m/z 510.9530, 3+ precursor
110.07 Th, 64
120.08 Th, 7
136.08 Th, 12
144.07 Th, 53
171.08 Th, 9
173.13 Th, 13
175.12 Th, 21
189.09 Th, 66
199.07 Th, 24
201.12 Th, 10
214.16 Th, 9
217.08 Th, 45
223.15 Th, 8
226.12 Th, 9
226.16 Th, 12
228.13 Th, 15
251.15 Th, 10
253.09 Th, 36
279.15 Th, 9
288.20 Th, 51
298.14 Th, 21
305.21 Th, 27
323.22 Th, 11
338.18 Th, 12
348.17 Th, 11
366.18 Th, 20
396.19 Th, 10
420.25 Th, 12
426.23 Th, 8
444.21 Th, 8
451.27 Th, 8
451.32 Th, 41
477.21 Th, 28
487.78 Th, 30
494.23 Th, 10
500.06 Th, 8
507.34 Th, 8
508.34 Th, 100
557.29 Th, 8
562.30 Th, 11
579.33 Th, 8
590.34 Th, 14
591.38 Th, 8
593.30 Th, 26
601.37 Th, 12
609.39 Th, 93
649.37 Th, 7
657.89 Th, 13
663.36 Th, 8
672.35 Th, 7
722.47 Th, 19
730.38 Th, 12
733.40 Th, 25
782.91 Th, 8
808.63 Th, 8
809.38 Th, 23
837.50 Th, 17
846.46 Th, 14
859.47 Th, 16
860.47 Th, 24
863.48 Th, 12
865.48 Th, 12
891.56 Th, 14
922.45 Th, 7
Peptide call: DTVQIHDITGK[TMTpro] (firm)
Cleavages seen: 8 of 10
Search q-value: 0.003
From protein: Fibrinogen gamma chain (FGG, P02679)
Order not fixed by the main ion series: D1-T2, V3-Q4
Annotated peaks:
imm H: 110.07
internal-TV-CO: 173.13
a2: 189.09
b2-H2O: 199.07
internal-TV: 201.12
b2: 217.08
internal-IH-CO: 223.15
y1^2+: 226.16
internal-VQ: 228.13
internal-IH: 251.15
internal-HD: 253.09
b3-H2O: 298.14
cleaved tag: 305.21
internal-IHD: 366.18
b7-H2O^2+: 396.19
b4: 444.21
y1: 451.32
y6^2+: 487.78
internal-QIHD: 494.23
y2: 508.34
b5: 557.29
y3-H2O: 591.38
y3: 609.39
y9-NH3^2+: 649.37
y9^2+: 657.89
y4: 722.47
b7: 809.38
y5: 837.50
b8: 922.45

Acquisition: Sample species: Homo sapiens. Experimental condition: run type: fraction series; material: spinal cord tissue; extract: high-pH reversed-phase peptide fraction; fraction: 55. The digestion used trypsin. Instrument: Orbitrap Astral (fragmentation by HCD).